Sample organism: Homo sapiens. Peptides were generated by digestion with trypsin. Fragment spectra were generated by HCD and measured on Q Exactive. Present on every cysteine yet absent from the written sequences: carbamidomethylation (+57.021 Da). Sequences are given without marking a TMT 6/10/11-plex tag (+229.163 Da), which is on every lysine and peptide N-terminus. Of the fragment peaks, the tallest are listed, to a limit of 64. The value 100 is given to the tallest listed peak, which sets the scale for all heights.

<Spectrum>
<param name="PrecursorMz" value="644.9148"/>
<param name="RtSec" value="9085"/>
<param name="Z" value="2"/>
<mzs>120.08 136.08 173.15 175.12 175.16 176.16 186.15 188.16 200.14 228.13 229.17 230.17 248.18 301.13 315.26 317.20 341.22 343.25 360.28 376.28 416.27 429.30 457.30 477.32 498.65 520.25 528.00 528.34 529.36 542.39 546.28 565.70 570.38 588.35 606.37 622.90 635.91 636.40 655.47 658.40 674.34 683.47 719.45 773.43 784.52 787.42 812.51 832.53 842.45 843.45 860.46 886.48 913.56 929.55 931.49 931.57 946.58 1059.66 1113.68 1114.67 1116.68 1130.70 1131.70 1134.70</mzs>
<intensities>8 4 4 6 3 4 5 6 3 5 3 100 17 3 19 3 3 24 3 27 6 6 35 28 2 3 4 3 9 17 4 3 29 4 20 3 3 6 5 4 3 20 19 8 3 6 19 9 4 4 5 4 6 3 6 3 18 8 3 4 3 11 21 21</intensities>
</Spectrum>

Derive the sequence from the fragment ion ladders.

Precursor m/z 644.9148 at 2+ works out to 1287.815 Da neutral mass.

For the y series, read from the C-terminus and start from water plus a proton (19.018):
y1 376.28: +357.26 = K(+229.16)
y2 477.32: +101.04 = T
y3 606.37: +129.05 = E
y4 719.45: +113.08 = L/I
y5 832.53: +113.08 = L/I
y6 946.58: +114.05 = N
Delta mass, final y ion to intact peptide (MH+): 342.24 = L/I with the terminal +229.16

Take a proton (1.007) as the start and read the b series from the N-terminus:
b1 343.25: +342.24 = L/I with the terminal +229.16
b2 457.30: +114.05 = N
b3 570.38: +113.08 = L/I
b4 683.47: +113.09 = L/I
b5 812.51: +129.04 = E
b6 913.56: +101.05 = T
Spacing between the final b ion and MH+ minus water: 357.25 = K(+229.16)

Spectrum assigned to LNLLETK (calc. 1287.817 Da). The ladders do not distinguish L from I.

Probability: 0.85
Close rivals: INIIETK [0.10]
Annotation (top candidate): y1 = 376.28; y2 = 477.32; y3 = 606.37; y4 = 719.45; y5 = 832.53; y6 = 946.58; b1 = 343.25; b2 = 457.30; b3 = 570.38; b4 = 683.47; b5 = 812.51; b6 = 913.56; y3-18 = 588.35; y6-17 = 929.55; a1 = 315.26; a2 = 429.30; a3 = 542.39; a4 = 655.47; a5 = 784.52; precursor-18(2+) = 635.91; precursor-17(2+) = 636.40; NL-28 internal = 200.14; NL internal = 228.13; NLL internal = 341.22; tag ion = 230.17
Probably co-isolated: SVLEDSALVLQYHAR, 3+, precursor 644.02. Ions: y1 = 175.12; b2 = 416.27; b3 = 529.36; y4 = 546.28; b4 = 658.40; y5 = 674.34; b5 = 773.43; y6 = 787.42; b6 = 860.46; y7 = 886.48